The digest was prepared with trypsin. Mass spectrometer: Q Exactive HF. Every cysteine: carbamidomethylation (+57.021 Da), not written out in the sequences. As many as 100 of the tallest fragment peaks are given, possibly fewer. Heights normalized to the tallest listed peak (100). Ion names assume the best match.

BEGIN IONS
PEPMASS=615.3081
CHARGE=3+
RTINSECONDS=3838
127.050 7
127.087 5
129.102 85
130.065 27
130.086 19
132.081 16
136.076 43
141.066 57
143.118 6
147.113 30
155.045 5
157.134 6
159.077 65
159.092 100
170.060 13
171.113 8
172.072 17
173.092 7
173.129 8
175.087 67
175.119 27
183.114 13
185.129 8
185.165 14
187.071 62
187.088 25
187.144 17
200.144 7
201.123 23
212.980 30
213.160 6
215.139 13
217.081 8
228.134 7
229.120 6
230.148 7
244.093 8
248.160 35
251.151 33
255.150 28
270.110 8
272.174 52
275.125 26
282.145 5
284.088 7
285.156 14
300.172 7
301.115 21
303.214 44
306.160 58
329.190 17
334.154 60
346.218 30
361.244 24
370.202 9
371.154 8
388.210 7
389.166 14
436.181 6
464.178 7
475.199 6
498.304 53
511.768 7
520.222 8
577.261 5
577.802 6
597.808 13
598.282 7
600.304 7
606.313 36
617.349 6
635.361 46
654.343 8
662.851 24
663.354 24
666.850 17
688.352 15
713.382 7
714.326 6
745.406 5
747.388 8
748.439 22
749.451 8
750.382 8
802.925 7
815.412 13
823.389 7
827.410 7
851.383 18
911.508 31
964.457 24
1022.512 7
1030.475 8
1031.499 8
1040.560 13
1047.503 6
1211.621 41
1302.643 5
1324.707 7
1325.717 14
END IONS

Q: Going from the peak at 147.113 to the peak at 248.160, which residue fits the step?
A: The gap amounts to 101.047; the matching residue is threonine (T) at residue mass 101.048.

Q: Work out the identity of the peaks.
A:
mz,ion
129.10,y1-H2O
130.09,y1-NH3
136.08,Y immonium
147.11,y1
159.08,a2
159.09,W immonium
187.07,b2
230.15,y2-H2O
248.16,y2
285.16,int LGN
301.12,int GNE
361.24,y3
388.21,int IHH
464.18,int GNEY
498.30,y4
511.77,y8-H2O 2+
520.22,b4
577.80,y9 2+
597.81,y10-NH3 2+
606.31,y10 2+
617.35,y5-H2O
635.36,y5
654.34,y11-NH3 2+
662.85,y11 2+
663.35,y11 2+ iso1
747.39,y12-NH3 2+
748.44,y6
911.51,y7
1040.56,y8
1211.62,y10
1324.71,y11

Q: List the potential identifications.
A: GEFWLGNEYIHHLTK, probability 99%

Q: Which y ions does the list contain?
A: y1, y2, y3, y4, y5, y6, y7, y8, y9, y10 and y11.

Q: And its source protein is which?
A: Fibrinogen C-terminal domain-containing protein (DPMN_165562, A0A9D4EXU6), residues 266 to 280.

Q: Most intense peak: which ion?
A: m/z 159.092 is identified as W immonium, representing the immonium ion of tryptophan.